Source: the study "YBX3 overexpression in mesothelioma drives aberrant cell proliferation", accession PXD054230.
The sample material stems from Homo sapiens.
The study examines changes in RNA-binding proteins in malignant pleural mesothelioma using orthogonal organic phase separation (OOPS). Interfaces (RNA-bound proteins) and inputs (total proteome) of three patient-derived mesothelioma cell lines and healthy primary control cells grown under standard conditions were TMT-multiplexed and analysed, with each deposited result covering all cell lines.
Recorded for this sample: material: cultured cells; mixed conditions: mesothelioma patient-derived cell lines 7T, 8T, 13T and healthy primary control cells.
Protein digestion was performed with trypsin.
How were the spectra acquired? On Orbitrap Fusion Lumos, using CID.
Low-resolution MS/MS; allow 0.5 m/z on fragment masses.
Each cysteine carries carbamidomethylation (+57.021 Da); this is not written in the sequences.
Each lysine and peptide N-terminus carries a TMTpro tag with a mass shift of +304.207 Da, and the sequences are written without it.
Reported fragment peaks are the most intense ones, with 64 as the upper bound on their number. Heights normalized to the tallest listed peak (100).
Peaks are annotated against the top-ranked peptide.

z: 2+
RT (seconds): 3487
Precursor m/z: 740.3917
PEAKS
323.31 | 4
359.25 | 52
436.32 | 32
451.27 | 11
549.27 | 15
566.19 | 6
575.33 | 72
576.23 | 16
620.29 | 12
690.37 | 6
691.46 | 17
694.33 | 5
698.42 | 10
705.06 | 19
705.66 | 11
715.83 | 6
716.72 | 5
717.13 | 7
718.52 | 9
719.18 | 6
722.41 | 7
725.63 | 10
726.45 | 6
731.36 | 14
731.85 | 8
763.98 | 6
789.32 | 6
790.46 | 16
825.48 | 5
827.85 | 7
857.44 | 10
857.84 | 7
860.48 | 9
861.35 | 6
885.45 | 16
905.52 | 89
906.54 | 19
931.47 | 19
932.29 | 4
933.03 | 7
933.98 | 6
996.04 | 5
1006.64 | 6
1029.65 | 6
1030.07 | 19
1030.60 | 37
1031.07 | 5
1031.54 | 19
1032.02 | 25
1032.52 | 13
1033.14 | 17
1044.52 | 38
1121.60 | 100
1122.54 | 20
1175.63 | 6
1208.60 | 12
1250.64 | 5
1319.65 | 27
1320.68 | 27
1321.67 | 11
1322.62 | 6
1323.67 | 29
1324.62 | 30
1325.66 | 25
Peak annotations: 1121.60 -> b8, 905.52 -> b6, 575.33 -> y5, 359.25 -> y3, 1044.52 -> y10, 436.32 -> b1, 1122.54 -> b8 13C, 906.54 -> b6 13C, 931.47 -> y9, 691.46 -> b4, 576.23 -> y5 13C, 790.46 -> b5, 549.27 -> b2, 731.36 -> p-18^2+, 620.29 -> b3, 1208.60 -> b9, 860.48 -> y8, 690.37 -> y6, 861.35 -> y8 13C, 789.32 -> y7, 1006.64 -> b7, 932.29 -> y9 13C
Peptide: MIAAVDTDSPR
Assignment confidence: 99%
Other possibilities: -
PTMs: only the fixed ones
Calculated monoisotopic mass: 1478.7724 Da
Error: -2.4 ppm
Cleavages seen: 9 of 10
From protein: Apoptosis regulator BAX (BAX, Q07812)
Residues whose order the peaks leave open: P10-R11